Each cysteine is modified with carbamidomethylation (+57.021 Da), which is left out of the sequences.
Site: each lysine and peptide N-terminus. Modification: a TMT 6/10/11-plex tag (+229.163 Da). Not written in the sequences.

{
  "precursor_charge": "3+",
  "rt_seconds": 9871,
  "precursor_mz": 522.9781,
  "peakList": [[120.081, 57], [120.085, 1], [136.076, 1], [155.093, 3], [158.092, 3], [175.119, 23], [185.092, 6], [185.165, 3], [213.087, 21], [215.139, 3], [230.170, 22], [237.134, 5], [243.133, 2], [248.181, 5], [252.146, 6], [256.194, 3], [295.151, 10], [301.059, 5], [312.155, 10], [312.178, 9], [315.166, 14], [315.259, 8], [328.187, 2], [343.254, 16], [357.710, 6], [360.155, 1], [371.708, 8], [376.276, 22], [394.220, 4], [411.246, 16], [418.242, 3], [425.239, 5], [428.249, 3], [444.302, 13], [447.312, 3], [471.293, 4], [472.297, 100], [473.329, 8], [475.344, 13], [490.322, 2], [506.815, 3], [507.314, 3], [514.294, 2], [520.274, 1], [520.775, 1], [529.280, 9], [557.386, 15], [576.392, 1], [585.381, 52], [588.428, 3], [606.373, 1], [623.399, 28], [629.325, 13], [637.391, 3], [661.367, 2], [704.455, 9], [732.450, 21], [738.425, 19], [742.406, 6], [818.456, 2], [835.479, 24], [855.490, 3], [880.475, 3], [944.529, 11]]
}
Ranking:
* LEIFPDVLVHR (prob. 99%)
Mods: only the fixed ones | Chemical formula: C71[13C]4H120N17[15N]O18 | Precursor error: -0.5 ppm | Bonds covered: 9 of 10 | Taxon: Homo sapiens | Precursor neutral mass: 1565.912 Da
Matched peaks: 472.297 b2; 120.081 Imm-F; 585.381 b3; 623.399 y5; 835.479 y7; 175.119 y1; 230.170 tag ion; 213.087 internal PD; 732.450 b4; 738.425 y6; 343.254 b1; 411.246 y3; 557.386 a3; 444.302 a2; 944.529 b6; 295.151 y2-NH3; 312.155 internal PDV; 312.178 y2; 704.455 a4; 315.259 a1; 185.092 internal PD-CO; 425.239 internal PDVL; 237.134 internal VH; 394.220 y3-NH3; 158.092 y1-NH3; 418.242 y7^2; 215.139 internal EI-CO; 243.133 internal EI; 661.367 internal PDVLVH; 818.456 y7-NH3; 328.187 y8^3; 360.155 internal FPD; 606.373 y5-NH3
Likely co-fragmented peptide: FHDIISDAEIEIVK (4+, m/z 522.55): 376.276 y1; 475.344 y2; 514.294 b2; 588.428 y3; 629.325 b3; 742.406 b4; 855.490 b5

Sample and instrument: In terms of species, the sample is from Homo sapiens. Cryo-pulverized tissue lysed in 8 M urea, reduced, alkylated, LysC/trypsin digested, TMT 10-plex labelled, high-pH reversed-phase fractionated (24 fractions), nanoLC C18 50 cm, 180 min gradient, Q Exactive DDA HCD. Sample details: material: lung tissue; clinical group: never-smoker lung adenocarcinoma without EGFR or ALK alteration; extract: tryptic peptides, high-pH reversed-phase fraction, global proteome; fraction: 14. Proteins were subjected to digestion with trypsin. Note that the data were acquired on Q Exactive with HCD fragmentation.